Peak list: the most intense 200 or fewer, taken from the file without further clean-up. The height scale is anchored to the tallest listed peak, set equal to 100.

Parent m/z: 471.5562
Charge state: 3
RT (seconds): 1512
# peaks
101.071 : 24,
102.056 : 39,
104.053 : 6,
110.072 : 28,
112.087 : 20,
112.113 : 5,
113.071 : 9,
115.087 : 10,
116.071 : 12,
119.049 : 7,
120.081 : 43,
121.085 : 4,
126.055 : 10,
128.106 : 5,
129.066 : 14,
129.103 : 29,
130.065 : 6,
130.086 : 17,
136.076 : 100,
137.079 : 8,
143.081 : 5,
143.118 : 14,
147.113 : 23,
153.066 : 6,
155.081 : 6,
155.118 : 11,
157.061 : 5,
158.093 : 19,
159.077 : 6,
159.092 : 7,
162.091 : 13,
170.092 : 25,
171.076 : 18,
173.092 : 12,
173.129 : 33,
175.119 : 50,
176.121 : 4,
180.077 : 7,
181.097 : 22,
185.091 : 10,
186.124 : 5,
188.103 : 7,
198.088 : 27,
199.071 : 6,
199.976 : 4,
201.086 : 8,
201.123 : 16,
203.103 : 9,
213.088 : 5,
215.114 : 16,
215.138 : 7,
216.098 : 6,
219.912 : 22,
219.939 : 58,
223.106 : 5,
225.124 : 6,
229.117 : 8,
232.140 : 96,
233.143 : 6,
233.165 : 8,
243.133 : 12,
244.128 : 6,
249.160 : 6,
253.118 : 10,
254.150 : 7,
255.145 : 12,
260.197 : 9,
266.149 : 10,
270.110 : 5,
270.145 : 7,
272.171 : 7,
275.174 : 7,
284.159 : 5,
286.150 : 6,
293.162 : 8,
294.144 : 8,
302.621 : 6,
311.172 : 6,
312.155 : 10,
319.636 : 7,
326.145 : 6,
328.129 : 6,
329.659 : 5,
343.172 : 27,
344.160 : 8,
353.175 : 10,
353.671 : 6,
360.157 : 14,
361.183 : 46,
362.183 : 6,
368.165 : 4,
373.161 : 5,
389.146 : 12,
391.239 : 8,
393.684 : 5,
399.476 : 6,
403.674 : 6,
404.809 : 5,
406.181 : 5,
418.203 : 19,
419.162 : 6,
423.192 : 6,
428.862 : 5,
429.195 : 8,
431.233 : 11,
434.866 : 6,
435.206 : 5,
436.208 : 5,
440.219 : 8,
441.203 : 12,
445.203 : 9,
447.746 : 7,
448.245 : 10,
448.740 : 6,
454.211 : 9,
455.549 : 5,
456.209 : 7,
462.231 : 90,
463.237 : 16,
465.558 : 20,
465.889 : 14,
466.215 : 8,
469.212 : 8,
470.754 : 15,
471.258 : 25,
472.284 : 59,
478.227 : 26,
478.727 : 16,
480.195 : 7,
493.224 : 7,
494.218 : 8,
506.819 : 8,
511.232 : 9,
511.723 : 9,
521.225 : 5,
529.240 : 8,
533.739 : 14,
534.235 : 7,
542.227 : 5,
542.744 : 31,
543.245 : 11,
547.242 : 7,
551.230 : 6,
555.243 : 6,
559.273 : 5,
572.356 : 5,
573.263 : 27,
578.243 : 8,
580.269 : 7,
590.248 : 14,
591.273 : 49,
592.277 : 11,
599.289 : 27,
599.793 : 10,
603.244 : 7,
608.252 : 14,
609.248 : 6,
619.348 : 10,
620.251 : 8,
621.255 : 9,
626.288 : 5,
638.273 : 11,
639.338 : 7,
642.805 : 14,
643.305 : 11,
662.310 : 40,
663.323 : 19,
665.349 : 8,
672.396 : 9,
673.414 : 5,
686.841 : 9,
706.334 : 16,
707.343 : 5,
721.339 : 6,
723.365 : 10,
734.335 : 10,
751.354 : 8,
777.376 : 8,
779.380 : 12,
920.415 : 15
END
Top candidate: QSLEASLAETEGR plus a sodium ion in place of a proton (+21.982 Da), site not determined, probability 0.90
Source protein: Keratin, type I cytoskeletal 10 (KRT10, P13645) | Location: 387-399 | Observed mass: 1411.647 Da
Ions assigned: 232.140 y2, 462.231 y4, 175.119 y1, 591.273 y5, 361.183 y3, 662.310 y6, 102.056 Imm-E, 542.744 y10^2, 343.172 y3-18, 599.289 y11^2, 198.088 b2-18, 573.263 y5-18, 101.071 a1, 181.097 y3^2, 112.087 Imm-R-17, 465.558 parent-18^3, 158.093 y1-17, 215.114 y2-17, 463.237 y4 M+1, 465.889 parent-18^3 M+1, 642.805 y12^2, 533.739 y10-18^2, 543.245 y10^2 M+1, 638.273 b6, 643.305 y12^2 M+1, 592.277 y5 M+1, 312.155 b3-17, 723.365 a7, 599.793 y11^2 M+1, 734.335 b7-17, 445.203 y4-17, 751.354 b7, 344.160 y3-17, 188.103 a2, 311.172 b3-18, 362.183 y3 M+1, 199.071 b2-17, 216.098 b2, 233.143 y2 M+1, 223.106 y4-17^2, 176.121 y1 M+1

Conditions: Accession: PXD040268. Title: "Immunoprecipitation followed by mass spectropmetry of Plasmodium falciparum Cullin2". The sample originates from Plasmodium falciparum 3D7. The proteins were cleaved with trypsin. Note that the data were acquired on Q Exactive HF with HCD fragmentation.